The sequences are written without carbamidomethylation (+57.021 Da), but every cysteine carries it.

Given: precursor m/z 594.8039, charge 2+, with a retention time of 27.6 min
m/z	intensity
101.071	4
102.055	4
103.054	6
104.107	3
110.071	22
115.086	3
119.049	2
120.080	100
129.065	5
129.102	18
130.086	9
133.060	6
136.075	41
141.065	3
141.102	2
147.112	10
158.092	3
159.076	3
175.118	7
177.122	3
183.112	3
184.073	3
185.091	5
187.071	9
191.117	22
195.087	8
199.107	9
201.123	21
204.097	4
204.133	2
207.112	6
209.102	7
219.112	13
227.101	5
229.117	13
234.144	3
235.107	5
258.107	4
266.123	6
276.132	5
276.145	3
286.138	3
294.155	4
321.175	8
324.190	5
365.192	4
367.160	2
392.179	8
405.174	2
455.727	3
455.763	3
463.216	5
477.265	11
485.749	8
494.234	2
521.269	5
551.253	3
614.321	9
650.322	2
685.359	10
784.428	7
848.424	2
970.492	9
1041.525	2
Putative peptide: FAGEVAHGVSSK
Posterior probability: 99%
Also possible: nothing close
Calculated monoisotopic mass: 1187.5935 Da
Matched intensity: 70%
From protein: 60S ribosomal protein L32 (Bma-rpl-32, A0A4E9FTE9)
Protein positions: 140-151
Taxon: Brugia malayi
Measured neutral mass: 1187.593 Da
Residues the ladder does not order: G8-V9
Ion assignments:
101.071	4	int(AG-CO)
102.055	4	immonium E
103.054	6	n/a
104.107	3	n/a
110.071	22	immonium H
115.086	3	n/a
119.049	2	n/a
120.080	100	immonium F
129.065	5	int(AG)
129.102	18	y1-H2O
130.086	9	y1-NH3
133.060	6	n/a
136.075	41	n/a
141.065	3	n/a
141.102	2	n/a
147.112	10	y1
158.092	3	n/a
159.076	3	int(GE-CO)
175.118	7	n/a
177.122	3	n/a
183.112	3	n/a
184.073	3	n/a
185.091	5	n/a
187.071	9	int(GE)
191.117	22	a2
195.087	8	int(HG)
199.107	9	n/a
201.123	21	int(EV-CO)
204.097	4	n/a
204.133	2	n/a
207.112	6	n/a
209.102	7	int(AH)
219.112	13	b2
227.101	5	n/a
229.117	13	int(EV)
234.144	3	y2
235.107	5	n/a
258.107	4	int(AGE)
266.123	6	int(AHG)
276.132	5	b3
276.145	3	n/a
286.138	3	int(GEV)
294.155	4	int(HGV)
321.175	8	y3
324.190	5	n/a
365.192	4	int(VAHG)
367.160	2	n/a
392.179	8	n/a
405.174	2	b4
455.727	3	n/a
455.763	3	n/a
463.216	5	n/a
477.265	11	y5
485.749	8	y10^2
494.234	2	n/a
521.269	5	y11^2
551.253	3	n/a
614.321	9	y6
650.322	2	n/a
685.359	10	y7
784.428	7	y8
848.424	2	n/a
970.492	9	y10
1041.525	2	y11

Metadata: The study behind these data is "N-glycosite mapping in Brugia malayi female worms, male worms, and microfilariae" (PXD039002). Source species: Brugia malayi. Recorded for this sample: material: microfilariae; time: microfilariae; treatment: PNGase F deglycosylation in 18O water; extract: total tryptic peptides (no enrichment). The peptides result from digestion with trypsin. Data were collected with HCD fragmentation on Q Exactive.